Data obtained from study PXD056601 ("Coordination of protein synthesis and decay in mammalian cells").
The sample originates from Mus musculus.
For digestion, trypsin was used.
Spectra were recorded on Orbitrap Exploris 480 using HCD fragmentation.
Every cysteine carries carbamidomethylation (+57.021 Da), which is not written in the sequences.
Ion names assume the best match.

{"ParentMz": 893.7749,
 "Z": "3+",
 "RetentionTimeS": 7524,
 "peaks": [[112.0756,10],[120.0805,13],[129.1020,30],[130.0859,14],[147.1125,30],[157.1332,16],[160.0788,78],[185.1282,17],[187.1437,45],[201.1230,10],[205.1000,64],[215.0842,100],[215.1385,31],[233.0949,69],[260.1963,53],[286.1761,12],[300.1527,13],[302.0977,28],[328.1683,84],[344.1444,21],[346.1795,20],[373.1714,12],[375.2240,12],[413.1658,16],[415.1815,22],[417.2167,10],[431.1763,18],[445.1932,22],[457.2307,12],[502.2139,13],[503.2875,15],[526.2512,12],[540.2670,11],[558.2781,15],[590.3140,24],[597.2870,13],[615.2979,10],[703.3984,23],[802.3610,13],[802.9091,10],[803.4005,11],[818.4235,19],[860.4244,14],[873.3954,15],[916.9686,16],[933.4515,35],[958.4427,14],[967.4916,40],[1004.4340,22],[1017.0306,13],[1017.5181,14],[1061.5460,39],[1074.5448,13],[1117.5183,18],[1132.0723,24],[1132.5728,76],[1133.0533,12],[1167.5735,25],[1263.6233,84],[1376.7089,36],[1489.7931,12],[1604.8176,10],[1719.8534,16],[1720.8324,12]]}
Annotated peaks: 147.1125 is y1, 260.1963 is y2, 375.2240 is y3, 503.2875 is y5, 590.3140 is y6, 703.3984 is y7, 818.4235 is y8, 933.4515 is y9, 1061.5460 is y10, 1132.5728 is y11, 1263.6233 is y12, 1376.7089 is y13, 1489.7931 is y14, 1604.8176 is y15, 802.9091 is y15(2+), 1719.8534 is y16, 860.4244 is y16(2+), 916.9686 is y17(2+), 967.4916 is y18(2+), 1017.0306 is y19(2+), 1074.5448 is y20(2+), 1167.5735 is y22(2+), 233.0949 is b2, 346.1795 is b3, 417.2167 is b4, 129.1020 is y1-H2O, 130.0859 is y1-NH3, 558.2781 is y11-NH3(2+), 215.0842 is b2-H2O, 328.1683 is b3-H2O, 205.1000 is a2, 157.1332 is int LA-CO, 185.1282 is int LA, 187.1437 is int TL-CO, 201.1230 is int VT, 215.1385 is int TL, 286.1761 is int TLA, 300.1527 is int LAD, 302.0977 is int ADD, 344.1444 is int LDD, 373.1714 is int DLSG, 415.1815 is int LADD, 431.1763 is int DDVT, 445.1932 is int TLDD, 457.2307 is int LDDL
Best match: MTLADDVTLDDLIMAKDDLSGADIK
Confidence: 0.99
Other contenders: -
PTMs: none; Elemental formula: C113H191N27O43S2; Explained intensity: 80%; Bonds covered: 22 of 24; Protein: 26S proteasome regulatory subunit 4 (Psmc1, P62192); Protein positions: 372-396; Protein's organism: Mus musculus; Measured neutral mass: 2678.303 Da; Order not shown by the fragments: M1-T2, G21-A22